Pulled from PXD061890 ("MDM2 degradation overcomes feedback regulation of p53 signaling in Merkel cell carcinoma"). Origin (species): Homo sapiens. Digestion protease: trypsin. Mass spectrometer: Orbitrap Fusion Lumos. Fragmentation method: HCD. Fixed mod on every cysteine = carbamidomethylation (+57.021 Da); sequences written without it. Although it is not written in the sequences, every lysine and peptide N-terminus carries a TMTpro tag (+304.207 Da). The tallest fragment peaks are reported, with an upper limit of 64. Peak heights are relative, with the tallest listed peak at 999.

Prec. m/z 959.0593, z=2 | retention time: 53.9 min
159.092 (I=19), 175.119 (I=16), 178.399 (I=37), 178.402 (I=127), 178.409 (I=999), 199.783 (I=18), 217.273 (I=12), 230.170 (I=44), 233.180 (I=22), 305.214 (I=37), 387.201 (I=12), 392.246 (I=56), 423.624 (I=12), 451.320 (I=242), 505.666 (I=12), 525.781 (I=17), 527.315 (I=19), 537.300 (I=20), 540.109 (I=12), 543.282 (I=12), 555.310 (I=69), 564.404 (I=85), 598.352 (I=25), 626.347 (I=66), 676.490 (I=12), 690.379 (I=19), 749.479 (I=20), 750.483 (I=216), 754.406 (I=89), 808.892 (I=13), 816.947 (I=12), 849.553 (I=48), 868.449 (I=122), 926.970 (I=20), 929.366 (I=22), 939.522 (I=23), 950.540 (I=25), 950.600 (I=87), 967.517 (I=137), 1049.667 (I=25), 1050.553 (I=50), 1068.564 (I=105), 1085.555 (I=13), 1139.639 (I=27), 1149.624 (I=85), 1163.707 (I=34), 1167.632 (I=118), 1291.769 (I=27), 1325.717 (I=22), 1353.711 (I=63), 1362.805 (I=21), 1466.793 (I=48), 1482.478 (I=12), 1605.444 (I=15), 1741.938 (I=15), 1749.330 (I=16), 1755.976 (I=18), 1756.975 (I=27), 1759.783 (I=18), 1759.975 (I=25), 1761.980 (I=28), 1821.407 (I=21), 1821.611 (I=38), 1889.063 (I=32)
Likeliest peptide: SYAQNVTVWIK (prob. 0.99)
Modifications: only the fixed ones; Explained intensity: 54%; Bonds covered: 10 of 10; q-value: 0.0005; Protein: Integrator complex subunit 14 (INTS14, Q96SY0); Location: 398-408; Organism: Homo sapiens; Order not fixed by the main ion series: none
Labelled peaks: 451.32 = y1+, 564.40 = y2+, 750.48 = y3+, 849.55 = y4+, 950.60 = y5+, 1049.67 = y6+, 1163.71 = y7+, 1291.77 = y8+, 1362.81 = y9+, 392.25 = b1+, 555.31 = b2+, 626.35 = b3+, 754.41 = b4+, 868.45 = b5+, 967.52 = b6+, 1068.56 = b7+, 1167.63 = b8+, 1353.71 = b9+, 1466.79 = b10+, 537.30 = b2-H2O+, 1050.55 = b7-H2O+, 1149.62 = b8-H2O+, 527.32 = a2+, 598.35 = a3+, 939.52 = a6+, 1139.64 = a8+, 1325.72 = a9+, 950.54 = parent-NH3++, 387.20 = int. TVW, 159.09 = immonium W, 305.21 = cleaved tag